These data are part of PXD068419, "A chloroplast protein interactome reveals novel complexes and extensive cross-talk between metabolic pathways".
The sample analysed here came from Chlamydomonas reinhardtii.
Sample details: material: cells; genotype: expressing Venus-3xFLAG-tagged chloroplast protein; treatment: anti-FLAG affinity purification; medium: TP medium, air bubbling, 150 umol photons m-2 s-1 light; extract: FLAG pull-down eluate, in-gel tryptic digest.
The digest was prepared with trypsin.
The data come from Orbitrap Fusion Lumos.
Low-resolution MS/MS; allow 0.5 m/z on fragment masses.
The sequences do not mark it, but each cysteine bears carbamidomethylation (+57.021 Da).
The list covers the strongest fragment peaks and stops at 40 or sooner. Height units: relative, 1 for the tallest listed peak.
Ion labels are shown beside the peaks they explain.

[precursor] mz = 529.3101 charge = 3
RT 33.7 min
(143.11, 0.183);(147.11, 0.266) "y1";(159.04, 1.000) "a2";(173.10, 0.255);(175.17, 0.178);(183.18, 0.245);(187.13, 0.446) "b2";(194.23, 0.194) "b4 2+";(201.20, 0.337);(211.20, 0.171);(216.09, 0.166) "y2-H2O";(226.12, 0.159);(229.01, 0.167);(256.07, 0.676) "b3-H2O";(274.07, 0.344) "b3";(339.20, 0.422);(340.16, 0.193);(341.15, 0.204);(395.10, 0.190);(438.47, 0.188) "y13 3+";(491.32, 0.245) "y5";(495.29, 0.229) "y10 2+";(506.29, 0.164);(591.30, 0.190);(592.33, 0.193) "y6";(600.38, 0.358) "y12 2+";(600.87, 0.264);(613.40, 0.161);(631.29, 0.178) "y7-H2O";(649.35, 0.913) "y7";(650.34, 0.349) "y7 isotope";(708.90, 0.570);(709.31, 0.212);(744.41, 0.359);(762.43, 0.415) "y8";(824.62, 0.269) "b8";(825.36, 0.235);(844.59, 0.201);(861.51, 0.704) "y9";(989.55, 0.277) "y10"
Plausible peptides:
* DASLPLKVLGTGSLSK, 99%
Chemical formula: C70H124N18O23
Precursor error: -0.1 ppm
Intensity explained: 59%
Bond coverage: 10 of 15
Observed mass: 1584.908 Da
Residues the ladder does not order: D1-A2, P5-L6, G12-S15